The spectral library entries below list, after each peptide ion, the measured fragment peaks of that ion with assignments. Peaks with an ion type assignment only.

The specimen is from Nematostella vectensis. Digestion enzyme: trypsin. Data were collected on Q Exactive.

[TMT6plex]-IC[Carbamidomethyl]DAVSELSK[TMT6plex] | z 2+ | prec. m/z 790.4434
230.1694  100 <whole tag>
315.2582  25 <a1>
343.2529  32 <b1>
347.1003  4 <int C[Carbamidomethyl]DA>
376.2744  21 <y1>
463.3060  21 <y2>
475.2881  2 <a2>
503.2834  6 <b2>
576.3896  15 <y3>
618.3096  40 <b3>
689.3465  19 <b4>
705.4321  6 <y4>
760.4202  5 <a5>
788.4146  19 <b5>
792.4632  24 <y5>
857.4352  2 <b6-H2O>
875.4466  8 <b6>
891.5314  8 <y6>
962.5681  24 <y7>
976.4948  3 <a7>
986.4766  3 <b7-H2O>
1004.4883  16 <b7>
1077.5951  6 <y8>
1089.5776  2 <a8>
1117.5721  10 <b8>
1186.5917  2 <b9-H2O>
1204.6055  5 <b9>
1219.6093  1 <y9-H2O>
1237.6268  18 <y9>
Reliability: 0.99

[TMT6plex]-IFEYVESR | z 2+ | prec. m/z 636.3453
102.0550  15 <E immonium>
112.0868  13 <R-NH3 immonium>
120.0806  13 <F immonium>
136.0752  29 <Y immonium>
157.1077  3 <y1-H2O>
158.0918  23 <y1-NH3>
175.1183  53 <y1>
229.1174  3 <int VE>
230.1693  97 <whole tag>
244.1391  6 <y2-H2O>
245.1233  15 <y2-NH3>
249.1223  2 <int FE-CO>
262.1499  100 <y2>
277.1174  8 <int FE>
315.2580  29 <a1>
343.2529  34 <b1>
374.1674  4 <y3-NH3>
391.1919  4 <y3>
440.1804  7 <int FEY>
462.3249  3 <a2>
490.2609  2 <y4>
490.3210  12 <b2>
591.3667  8 <a3>
619.3629  49 <b3>
627.3382  11 <precursor-H2O++>
653.3229  18 <y5>
754.4301  10 <a4>
782.3639  6 <y6>
782.4258  55 <b4>
853.4996  5 <a5>
881.4928  27 <b5>
929.4326  36 <y7>
982.5369  4 <a6>
1010.5353  25 <b6>
Reliability: 0.99

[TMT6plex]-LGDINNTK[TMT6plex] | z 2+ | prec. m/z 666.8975
230.1694  100 <whole tag>
315.2581  12 <a1>
343.2529  13 <b1>
376.2746  19 <y1>
400.2752  4 <b2>
477.3218  7 <y2>
515.3013  33 <b3>
591.3658  6 <y3>
628.3822  4 <b4>
688.3826  2 <y4-NH3>
705.4070  7 <y4>
742.4291  4 <b5>
818.4912  12 <y5>
828.4731  1 <a6>
856.4682  3 <b6>
933.5158  2 <y6>
990.5378  7 <y7>
Reliability: 0.99

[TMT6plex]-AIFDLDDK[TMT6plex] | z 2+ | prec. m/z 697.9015
120.0806  3 <F immonium>
230.1694  100 <whole tag>
263.1018  1 <int FD>
273.2114  24 <a1>
301.2061  72 <b1>
359.2476  1 <y1-NH3>
376.1848  2 <int IFD>
376.2745  74 <y1>
386.2950  17 <a2>
414.2900  38 <b2>
473.2914  1 <y2-H2O>
491.3011  44 <y2>
533.3638  3 <a3>
561.3578  14 <b3>
589.3016  1 <y3-NH3>
606.3279  12 <y3>
676.3845  59 <b4>
688.8928  6 <precursor-H2O++>
719.4111  36 <y4>
761.4737  2 <a5>
789.4680  10 <b5>
834.4370  15 <y5>
904.4939  27 <b6>
963.4922  1 <y6-H2O>
981.5065  27 <y6>
1019.5209  29 <b7>
1094.5900  16 <y7>
Reliability: 0.99